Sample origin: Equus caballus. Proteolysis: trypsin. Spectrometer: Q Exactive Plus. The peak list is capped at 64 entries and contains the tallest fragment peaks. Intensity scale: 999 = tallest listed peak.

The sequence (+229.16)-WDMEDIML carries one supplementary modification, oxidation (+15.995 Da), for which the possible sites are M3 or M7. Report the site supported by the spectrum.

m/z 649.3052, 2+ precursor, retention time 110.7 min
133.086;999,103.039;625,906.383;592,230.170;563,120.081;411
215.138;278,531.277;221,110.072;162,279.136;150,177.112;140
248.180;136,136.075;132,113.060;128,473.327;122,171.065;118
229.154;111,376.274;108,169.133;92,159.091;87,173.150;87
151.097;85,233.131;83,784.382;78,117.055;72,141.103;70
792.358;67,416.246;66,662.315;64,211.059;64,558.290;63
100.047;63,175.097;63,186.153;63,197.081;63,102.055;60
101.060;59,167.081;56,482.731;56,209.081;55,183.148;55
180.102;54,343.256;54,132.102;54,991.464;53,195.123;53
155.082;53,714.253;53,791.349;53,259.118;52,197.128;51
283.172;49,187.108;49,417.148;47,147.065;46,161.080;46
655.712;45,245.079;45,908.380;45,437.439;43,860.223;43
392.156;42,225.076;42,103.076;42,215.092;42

The site turns out to be M7: (+229.16)-WDMEDIM(+15.99)L. There is a fit between y2 at 279.136, b3 at 662.315 and b5 at 906.383 and M7, and none between y2 at 279.136, b3 at 662.315 and b5 at 906.383 and M3.

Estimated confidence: 99%
Peak identities:
- immonium E, 102.055
- y1, 132.102
- immonium W, 159.091
- y2-CH4SO, 215.138
- intact tag, 230.170
- y2, 279.136
- b1, 416.246
- b2, 531.277
- b3, 662.315
- b4, 791.349
- b5, 906.383